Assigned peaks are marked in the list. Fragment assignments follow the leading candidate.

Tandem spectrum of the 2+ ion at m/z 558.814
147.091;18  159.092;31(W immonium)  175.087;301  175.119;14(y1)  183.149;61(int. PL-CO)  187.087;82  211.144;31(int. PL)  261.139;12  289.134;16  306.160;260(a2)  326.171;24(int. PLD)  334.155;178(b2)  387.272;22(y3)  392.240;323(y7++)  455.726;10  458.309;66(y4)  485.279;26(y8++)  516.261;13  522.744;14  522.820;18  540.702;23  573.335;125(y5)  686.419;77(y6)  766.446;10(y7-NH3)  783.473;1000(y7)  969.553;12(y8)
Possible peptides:
  FWPLDAVLR: 0.99
Modified residues: none; Chemical formula: C55H81N13O12; Calculated monoisotopic mass: 1115.6128 Da; Share of listed intensity explained: 82%; Bonds covered: 7 of 8; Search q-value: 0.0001; Protein match: non-specific serine/threonine protein kinase (TGME49_253440, S8FAN7); Location: 963-971; Taxon: Toxoplasma gondii; Observed mass: 1115.613 Da; Order not shown by the fragments: V7-L8

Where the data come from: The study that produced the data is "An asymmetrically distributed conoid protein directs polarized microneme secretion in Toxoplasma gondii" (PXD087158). The biological source of the sample is Toxoplasma gondii ME49. Experimental condition: extract: streptavidin enrichment of biotinylated proteins, in-gel tryptic digest. Proteolytic enzyme: trypsin.